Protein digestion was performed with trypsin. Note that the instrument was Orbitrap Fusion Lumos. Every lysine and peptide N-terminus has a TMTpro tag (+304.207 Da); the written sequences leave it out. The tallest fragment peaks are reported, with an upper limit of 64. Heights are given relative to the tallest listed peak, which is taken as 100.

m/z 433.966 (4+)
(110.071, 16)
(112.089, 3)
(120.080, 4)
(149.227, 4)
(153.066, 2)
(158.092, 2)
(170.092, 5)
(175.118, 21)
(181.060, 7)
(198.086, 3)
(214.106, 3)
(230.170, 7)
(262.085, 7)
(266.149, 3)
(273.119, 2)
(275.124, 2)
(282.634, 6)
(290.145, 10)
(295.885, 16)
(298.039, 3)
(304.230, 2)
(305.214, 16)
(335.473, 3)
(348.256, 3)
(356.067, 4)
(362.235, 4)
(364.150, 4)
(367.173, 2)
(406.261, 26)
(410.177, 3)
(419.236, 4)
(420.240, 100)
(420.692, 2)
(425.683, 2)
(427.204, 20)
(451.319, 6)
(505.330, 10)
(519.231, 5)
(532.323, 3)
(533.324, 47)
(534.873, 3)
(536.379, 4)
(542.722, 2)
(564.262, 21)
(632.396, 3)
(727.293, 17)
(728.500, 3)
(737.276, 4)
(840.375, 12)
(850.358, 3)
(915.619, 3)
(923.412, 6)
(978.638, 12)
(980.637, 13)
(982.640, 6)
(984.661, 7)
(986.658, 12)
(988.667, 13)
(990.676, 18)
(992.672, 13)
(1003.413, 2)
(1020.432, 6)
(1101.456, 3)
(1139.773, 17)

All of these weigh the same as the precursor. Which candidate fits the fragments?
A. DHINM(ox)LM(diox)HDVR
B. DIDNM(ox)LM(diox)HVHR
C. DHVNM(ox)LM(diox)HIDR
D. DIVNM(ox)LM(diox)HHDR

DIVNM(ox)LM(diox)HHDR, labeled D. b and y ions that find a matching peak: 2 for A, 3 for B, 3 for C and 14 for D.

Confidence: probable, 90%
Ion assignments: 110.071: H immonium; 158.092: y1-NH3; 175.118: y1; 214.106: y3++; 262.085: int. NM(ox); 273.119: y2-NH3; 275.124: int. HH; 282.634: y4++; 290.145: y2; 305.214: tag ion; 364.150: y5++; 410.177: y3-NH3; 420.240: b1; 420.692: y6++; 427.204: y3; 505.330: a2; 533.324: b2; 542.722: y8-NH3++; 564.262: y4; 632.396: b3; 727.293: y5; 840.375: y6; 923.412: y7-CH4SO; 1101.456: y8